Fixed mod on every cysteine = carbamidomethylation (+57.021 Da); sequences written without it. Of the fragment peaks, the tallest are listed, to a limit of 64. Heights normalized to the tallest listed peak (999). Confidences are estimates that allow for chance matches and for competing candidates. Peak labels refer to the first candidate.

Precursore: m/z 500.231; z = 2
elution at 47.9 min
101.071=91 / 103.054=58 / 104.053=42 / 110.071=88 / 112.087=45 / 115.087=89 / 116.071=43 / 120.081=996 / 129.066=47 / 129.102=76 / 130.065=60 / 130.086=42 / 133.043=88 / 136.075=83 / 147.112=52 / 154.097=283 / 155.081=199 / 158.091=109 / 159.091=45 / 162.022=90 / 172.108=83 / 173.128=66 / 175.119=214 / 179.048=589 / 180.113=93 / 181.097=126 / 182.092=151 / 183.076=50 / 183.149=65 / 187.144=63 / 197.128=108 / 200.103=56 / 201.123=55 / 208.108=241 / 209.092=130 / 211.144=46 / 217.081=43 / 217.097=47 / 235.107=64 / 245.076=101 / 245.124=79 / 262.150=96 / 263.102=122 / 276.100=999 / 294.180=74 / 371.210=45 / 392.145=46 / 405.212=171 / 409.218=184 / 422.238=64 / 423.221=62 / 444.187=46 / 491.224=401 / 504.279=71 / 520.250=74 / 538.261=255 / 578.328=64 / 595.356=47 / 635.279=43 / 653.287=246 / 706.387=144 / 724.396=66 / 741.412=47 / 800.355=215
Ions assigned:
175.119 → y1
262.150 → y2
409.218 → y3
538.261 → y4
653.287 → y5
800.355 → y6
200.103 → b2
158.091 → y1-NH3
245.124 → y2-NH3
520.250 → y4-H2O
635.279 → y5-H2O
182.092 → b2-H2O
183.076 → b2-NH3
444.187 → b4-H2O
101.071 → a1
172.108 → a2
491.224 → precursor-H2O²⁺
392.145 → int(FDE)
112.087 → imm(R-NH3)
120.081 → imm(F)
Peptide call: QAFDEFSR (prob. 0.99)
Elemental formula: C44H62N12O15
Theoretical neutral mass: 998.4458 Da
Explained intensity: 40%
Backbone bonds with an ion: 6 of 7
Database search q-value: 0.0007
Protein: Bm2609 (Bm2609, A0A0I9N8N9)
Protein positions: 89-96
Precursor neutral mass: 998.447 Da
Order not fixed by the main ion series: Q1-A2

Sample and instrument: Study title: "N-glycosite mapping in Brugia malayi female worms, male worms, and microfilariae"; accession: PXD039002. The sample was sourced from Brugia malayi. Proteins were digested with trypsin. The spectra come from Q Exactive, and fragmentation was by HCD.